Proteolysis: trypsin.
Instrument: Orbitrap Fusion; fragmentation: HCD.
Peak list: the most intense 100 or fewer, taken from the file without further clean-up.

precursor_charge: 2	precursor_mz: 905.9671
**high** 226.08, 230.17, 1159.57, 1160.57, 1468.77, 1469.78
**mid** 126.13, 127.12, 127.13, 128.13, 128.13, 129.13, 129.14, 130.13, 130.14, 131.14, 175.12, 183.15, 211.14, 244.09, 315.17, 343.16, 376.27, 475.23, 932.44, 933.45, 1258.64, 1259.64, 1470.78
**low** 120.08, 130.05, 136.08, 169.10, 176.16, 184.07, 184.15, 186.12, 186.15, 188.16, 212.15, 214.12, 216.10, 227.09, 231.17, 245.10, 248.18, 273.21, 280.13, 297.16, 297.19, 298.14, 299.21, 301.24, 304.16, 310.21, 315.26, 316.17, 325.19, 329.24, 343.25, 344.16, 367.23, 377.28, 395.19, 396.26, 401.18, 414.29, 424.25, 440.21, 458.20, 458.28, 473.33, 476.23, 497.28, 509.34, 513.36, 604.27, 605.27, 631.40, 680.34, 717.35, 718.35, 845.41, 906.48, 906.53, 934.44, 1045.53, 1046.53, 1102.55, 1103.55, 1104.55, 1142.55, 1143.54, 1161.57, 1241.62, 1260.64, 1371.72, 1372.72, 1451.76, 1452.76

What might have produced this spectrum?
[+42.0106]-SNVPIVGGISQLEGNER
Confidence: 0.99

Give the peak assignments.
126.13 is tag reporter | 127.12 is tag reporter | 127.13 is tag reporter | 128.13 is tag reporter | 128.13 is tag reporter | 129.13 is tag reporter | 129.14 is tag reporter | 130.13 is tag reporter | 130.14 is tag reporter | 131.14 is tag reporter | 175.12 is y1 | 183.15 is int(PI-CO) | 184.15 is int(PI-CO) isotope | 186.12 is int(NV-CO) | 211.14 is int(PI) | 212.15 is int(PI) isotope | 214.12 is int(NV) | 216.10 is a2 | 226.08 is b2-H2O | 227.09 is b2-H2O isotope | 244.09 is b2 | 245.10 is b2 isotope | 304.16 is y2 | 310.21 is int(VPI) | 315.17 is a3 | 316.17 is a3 isotope | 343.16 is b3 | 344.16 is b3 isotope | 367.23 is int(PIVG) | 401.18 is y3-NH3 | 424.25 is int(NVPI) | 440.21 is b4 | 458.20 is y4-NH3 | 475.23 is y4 | 476.23 is y4 isotope | 604.27 is y5 | 605.27 is y5 isotope | 717.35 is y6 | 718.35 is y6 isotope | 845.41 is y7 | 932.44 is y8 | 933.45 is y8 isotope | 934.44 is y8 2nd isotope | 1045.53 is y9 | 1046.53 is y9 isotope | 1102.55 is y10 | 1103.55 is y10 isotope | 1104.55 is y10 2nd isotope | 1159.57 is y11 | 1160.57 is y11 isotope | 1161.57 is y11 2nd isotope | 1258.64 is y12 | 1259.64 is y12 isotope | 1260.64 is y12 2nd isotope | 1371.72 is y13 | 1372.72 is y13 isotope | 1451.76 is y14-NH3 | 1452.76 is y14-NH3 isotope | 1468.77 is y14 | 1469.78 is y14 isotope | 1470.78 is y14 2nd isotope

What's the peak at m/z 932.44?
It is y8 at m/z 932.44: the last 8 residues (SQLEGNER), charge 1+.

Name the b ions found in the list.
b2, b3 and b4.